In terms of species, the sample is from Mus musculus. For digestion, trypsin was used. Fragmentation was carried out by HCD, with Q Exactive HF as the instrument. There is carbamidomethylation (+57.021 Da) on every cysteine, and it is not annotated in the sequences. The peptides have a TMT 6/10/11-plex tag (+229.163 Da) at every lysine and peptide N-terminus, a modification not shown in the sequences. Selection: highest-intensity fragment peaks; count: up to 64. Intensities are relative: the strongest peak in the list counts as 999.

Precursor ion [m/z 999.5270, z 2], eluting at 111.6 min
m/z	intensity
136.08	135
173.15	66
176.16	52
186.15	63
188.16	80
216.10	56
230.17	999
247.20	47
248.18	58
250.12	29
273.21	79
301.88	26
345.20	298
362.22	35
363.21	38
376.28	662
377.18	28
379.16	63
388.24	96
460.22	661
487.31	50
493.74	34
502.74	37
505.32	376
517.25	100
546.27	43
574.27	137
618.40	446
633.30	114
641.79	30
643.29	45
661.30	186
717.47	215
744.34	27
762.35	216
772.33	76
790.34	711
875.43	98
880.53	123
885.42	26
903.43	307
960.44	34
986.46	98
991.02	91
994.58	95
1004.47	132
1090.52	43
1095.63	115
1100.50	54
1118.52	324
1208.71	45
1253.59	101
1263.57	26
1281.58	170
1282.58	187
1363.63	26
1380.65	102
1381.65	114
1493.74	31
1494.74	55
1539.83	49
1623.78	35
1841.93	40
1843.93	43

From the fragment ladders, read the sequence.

With a charge of 2+, the precursor at m/z 999.5270 amounts to 1997.039 Da as a neutral molecule.

Series: y; read from: C-terminus; start: water plus a proton (19.018):
y1 376.28: +357.26 = K(+229.16)
y2 505.32: +129.04 = E
y3 618.40: +113.08 = L/I
y4 717.47: +99.07 = V
y5 880.53: +163.06 = Y
y6 994.58: +114.05 = N
y7 1095.63: +101.05 = T
y8 1208.71: +113.08 = L/I
Spacing between the final y ion and MH+: 789.34 = residues left unassigned

b ladder, starting at 1.007 for a proton, read from the N-terminus:
b1 345.20: +344.19 = D with the terminal +229.16
b2 460.22: +115.02 = D
b3 517.25: +57.03 = G
b4 574.27: +57.02 = G
b5 661.30: +87.03 = S
b6 790.34: +129.04 = E
b7 903.43: +113.09 = L/I
b8 1004.47: +101.04 = T
b9 1118.52: +114.05 = N
b10 1281.58: +163.06 = Y
b11 1380.65: +99.07 = V
b12 1493.74: +113.09 = L/I
(MH+ - H2O) less the final b ion: 486.30 = possibly E + K(+229.16)

Match = DDGGSEITNYVLEK, mass (calc.) = 1997.036 Da. These steps cannot tell L from I.

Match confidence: 0.99
Peak labels: 136.08 immonium Y; 216.10 TN internal; 230.17 cleaved tag; 345.20 b1; 376.28 y1; 377.18 NYV internal; 379.16 TNY internal; 460.22 b2; 487.31 y2-H2O; 505.32 y2; 517.25 b3; 546.27 a4; 574.27 b4; 618.40 y3; 633.30 a5; 643.29 b5-H2O; 661.30 b5; 717.47 y4; 762.35 a6; 772.33 b6-H2O; 790.34 b6; 875.43 a7; 880.53 y5; 885.42 b7-H2O; 903.43 b7; 986.46 b8-H2O; 991.02 prec-NH3(2+); 994.58 y6; 1004.47 b8; 1090.52 a9; 1095.63 y7; 1100.50 b9-H2O; 1118.52 b9; 1208.71 y8; 1253.59 a10; 1263.57 b10-H2O; 1281.58 b10; 1282.58 b10 isotope; 1380.65 b11; 1381.65 b11 isotope; 1493.74 b12; 1494.74 b12 isotope